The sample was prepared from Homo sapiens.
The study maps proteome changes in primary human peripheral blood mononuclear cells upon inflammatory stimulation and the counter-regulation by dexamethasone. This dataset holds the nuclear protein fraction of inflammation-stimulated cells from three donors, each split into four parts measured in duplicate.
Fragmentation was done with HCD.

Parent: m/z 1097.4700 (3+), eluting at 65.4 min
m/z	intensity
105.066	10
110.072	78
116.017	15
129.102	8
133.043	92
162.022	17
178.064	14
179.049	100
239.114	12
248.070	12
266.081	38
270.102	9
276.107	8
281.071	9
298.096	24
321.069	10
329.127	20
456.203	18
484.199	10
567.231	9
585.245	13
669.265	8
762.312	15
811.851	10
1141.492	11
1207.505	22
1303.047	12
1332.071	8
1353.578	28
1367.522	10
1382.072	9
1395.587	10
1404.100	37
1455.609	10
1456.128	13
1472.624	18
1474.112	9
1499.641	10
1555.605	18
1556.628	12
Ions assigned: 179.049 (y1 +C[Carbamidomethyl]); 266.081 (y2 +S); 1207.505 (y10); 1367.522 (y11 +C[Carbamidomethyl]); 1555.605 (y13 +ST); 1141.492 (y19 2+); 1303.047 (y21 2+ +C[Carbamidomethyl]Y); 1353.578 (y22 2+ +T); 1404.100 (y23 2+ +T); 1472.624 (y24 2+ +H); 484.199 (b4); 585.245 (b5 +T); 762.312 (b12 2+); 811.851 (b13 2+ +V); 248.070 (y2-H2O); 1395.587 (y23-NH3 2+); 329.127 (b3-H2O); 567.231 (b5-H2O); 456.203 (a4); 239.114 (internal HT); 270.102 (internal C[Carbamidomethyl]H-CO); 298.096 (internal C[Carbamidomethyl]H); 321.069 (internal C[Carbamidomethyl]C[Carbamidomethyl]); 110.072 (imm H); 133.043 (imm C(cam))
Plausible peptides:
1. VSC[Carbamidomethyl]HTTC[Carbamidomethyl]YRPTC[Carbamidomethyl]VISTC[Carbamidomethyl]PRPLC[Carbamidomethyl]C[Carbamidomethyl]ASSC[Carbamidomethyl] (confidence 0.90)
Share of listed intensity explained: 80%